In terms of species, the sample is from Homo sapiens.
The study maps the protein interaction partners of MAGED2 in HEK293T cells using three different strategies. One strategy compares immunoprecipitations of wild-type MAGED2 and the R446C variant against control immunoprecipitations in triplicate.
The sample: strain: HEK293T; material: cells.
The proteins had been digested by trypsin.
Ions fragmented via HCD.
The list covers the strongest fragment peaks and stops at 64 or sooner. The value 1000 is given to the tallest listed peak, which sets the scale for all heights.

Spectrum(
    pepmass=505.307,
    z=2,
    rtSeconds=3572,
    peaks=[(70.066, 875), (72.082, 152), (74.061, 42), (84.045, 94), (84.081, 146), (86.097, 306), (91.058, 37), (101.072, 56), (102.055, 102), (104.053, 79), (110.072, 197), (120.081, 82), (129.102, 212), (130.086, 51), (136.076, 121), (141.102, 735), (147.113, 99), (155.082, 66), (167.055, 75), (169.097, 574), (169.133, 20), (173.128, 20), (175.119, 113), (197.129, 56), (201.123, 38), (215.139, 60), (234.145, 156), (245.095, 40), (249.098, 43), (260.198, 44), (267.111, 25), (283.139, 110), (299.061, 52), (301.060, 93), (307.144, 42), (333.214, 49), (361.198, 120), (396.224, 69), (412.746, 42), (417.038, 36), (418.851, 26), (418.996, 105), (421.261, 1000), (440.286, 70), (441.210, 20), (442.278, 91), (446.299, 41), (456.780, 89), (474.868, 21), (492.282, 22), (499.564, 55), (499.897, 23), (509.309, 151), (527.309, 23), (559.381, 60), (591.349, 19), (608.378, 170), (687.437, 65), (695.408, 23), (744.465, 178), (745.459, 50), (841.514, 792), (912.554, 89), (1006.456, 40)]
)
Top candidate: PAPGQLLVSK
Est. probability: 0.99
Elemental formula: C46H80N12O13; Theoretical neutral mass: 1008.5968 Da; Share of listed intensity explained: 75%; Bond coverage: 9 of 9; Source protein: Kinesin-like protein KIF7 (KIF7, Q2M1P5); Protein's organism: Homo sapiens; Measured neutral mass: 1008.599 Da; Residues the ladder does not order: none
Assignments: 147.113: y1, 234.145: y2, 333.214: y3, 446.299: y4, 559.381: y5, 687.437: y6, 744.465: y7, 841.514: y8, 421.261: y8(2+), 912.554: y9, 456.780: y9(2+), 169.097: b2, 129.102: y1-18, 130.086: y1-17, 412.746: y8-17(2+), 141.102: a2, 155.082: int PG, 283.139: int PGQ, 396.224: int PGQL, 509.309: int PGQLL, 608.378: int PGQLLV, 70.066: imm. P, 72.082: imm. V, 84.045: imm. Q-17, 84.081: imm. K-17, 86.097: imm. L/I, 101.072: imm. Q